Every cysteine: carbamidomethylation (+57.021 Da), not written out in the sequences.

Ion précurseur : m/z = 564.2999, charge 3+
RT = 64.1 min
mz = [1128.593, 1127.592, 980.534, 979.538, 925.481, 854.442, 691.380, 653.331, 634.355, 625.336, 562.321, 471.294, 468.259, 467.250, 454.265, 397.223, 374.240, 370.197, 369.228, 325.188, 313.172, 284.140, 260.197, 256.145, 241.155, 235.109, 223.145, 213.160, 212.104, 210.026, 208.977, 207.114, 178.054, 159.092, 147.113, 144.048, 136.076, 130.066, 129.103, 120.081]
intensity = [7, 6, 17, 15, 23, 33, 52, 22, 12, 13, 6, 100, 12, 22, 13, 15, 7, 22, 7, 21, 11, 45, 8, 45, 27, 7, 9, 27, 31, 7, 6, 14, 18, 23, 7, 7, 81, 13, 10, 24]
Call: (+42.01)-VVEPWIAYGYPNLK (prob. 0.90)
Calculated monoisotopic mass: 1689.8766 Da
Observed mass: 1689.878 Da
Residues whose order the peaks leave open: V1-V2
Peak annotations: {"y1-H2O": 129.103, "imm(Y)": 136.076, "y1": 147.113, "imm(W)": 159.092, "AY-CO internal": 207.114, "PN internal": 212.104, "a2": 213.160, "b2-H2O": 223.145, "AY internal": 235.109, "b2": 241.155, "PW-CO internal": 256.145, "y2": 260.197, "PW internal": 284.140, "PNL internal": 325.188, "b3": 370.197, "y3": 374.240, "PWI internal": 397.223, "y4-NH3": 454.265, "b4": 467.250, "PWIA internal": 468.259, "y4": 471.294, "a5": 625.336, "y5": 634.355, "b5": 653.331, "y6": 691.380, "y7": 854.442, "y8": 925.481}

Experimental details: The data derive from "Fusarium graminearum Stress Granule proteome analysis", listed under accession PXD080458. Origin (species): Fusarium graminearum. Digestion protease: trypsin. Measurements were performed with Q Exactive as the instrument.